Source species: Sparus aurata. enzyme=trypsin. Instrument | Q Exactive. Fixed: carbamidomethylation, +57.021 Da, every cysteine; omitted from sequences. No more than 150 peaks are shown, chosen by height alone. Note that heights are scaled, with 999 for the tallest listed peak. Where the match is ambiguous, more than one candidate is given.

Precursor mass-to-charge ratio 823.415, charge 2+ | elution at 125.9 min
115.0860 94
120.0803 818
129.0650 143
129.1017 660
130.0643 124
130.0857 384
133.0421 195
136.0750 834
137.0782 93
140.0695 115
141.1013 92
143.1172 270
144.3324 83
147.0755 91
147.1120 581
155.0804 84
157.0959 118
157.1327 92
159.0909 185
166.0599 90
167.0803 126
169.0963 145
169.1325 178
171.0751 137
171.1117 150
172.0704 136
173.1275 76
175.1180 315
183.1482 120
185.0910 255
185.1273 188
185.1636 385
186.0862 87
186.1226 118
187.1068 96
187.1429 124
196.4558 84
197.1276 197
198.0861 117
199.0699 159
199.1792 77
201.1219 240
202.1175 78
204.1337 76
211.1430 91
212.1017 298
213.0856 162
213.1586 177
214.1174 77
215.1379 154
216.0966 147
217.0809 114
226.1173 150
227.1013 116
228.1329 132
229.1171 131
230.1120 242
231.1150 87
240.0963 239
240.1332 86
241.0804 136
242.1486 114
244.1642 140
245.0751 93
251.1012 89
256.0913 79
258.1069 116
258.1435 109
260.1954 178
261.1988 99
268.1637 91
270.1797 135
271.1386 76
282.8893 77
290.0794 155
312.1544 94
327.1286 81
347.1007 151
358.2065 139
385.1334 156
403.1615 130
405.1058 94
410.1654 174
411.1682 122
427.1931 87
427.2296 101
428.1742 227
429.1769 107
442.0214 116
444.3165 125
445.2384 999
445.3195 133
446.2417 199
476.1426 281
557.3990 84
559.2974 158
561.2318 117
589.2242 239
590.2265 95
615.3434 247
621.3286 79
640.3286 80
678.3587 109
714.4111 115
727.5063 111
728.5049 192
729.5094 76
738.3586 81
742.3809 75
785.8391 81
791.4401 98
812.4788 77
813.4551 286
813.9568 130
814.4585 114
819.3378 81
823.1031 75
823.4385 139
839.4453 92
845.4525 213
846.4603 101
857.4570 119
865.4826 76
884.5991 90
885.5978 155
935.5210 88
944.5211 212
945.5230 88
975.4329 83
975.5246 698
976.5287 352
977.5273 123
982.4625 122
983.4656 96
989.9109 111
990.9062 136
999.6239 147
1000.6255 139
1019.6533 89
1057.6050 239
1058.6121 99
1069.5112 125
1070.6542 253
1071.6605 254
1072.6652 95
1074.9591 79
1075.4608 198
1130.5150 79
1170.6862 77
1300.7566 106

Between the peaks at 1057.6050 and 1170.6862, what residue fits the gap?
Subtraction gives 113.0812, which matches the residue mass of leucine or isoleucine (L/I) (113.0841).

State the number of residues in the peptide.
Residues: 16.

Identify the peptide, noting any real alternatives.
- ADCEIIVMVGLPGSGK	firm, 99%

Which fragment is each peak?
147.1120,y(1)
204.1337,y(2)
445.2384,y(5)
615.3434,y(7)
714.4111,y(8)
845.4525,y(9)
944.5211,y(10)
1057.6050,y(11)
1170.6862,y(12)
347.1007,b(3)
476.1426,b(4)
589.2242,b(5)
129.1017,y(1)-H2O
130.0857,y(1)-NH3
186.1226,y(2)-H2O
187.1068,y(2)-NH3
427.2296,y(5)-H2O
561.2318,a(5)
133.0421,C(cam) immonium
446.2417,y(5) isotope
590.2265,b(5) isotope
846.4603,y(9) isotope
945.5230,y(10) isotope
1058.6121,y(11) isotope

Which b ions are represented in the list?
b3, b4 and b5.

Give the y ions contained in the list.
y1, y2, y5, y7, y8, y9, y10, y11 and y12.

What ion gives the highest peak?
The ion y(5) gives the peak at m/z 445.2384; it corresponds to the last 5 residues (PGSGK), charge 1+.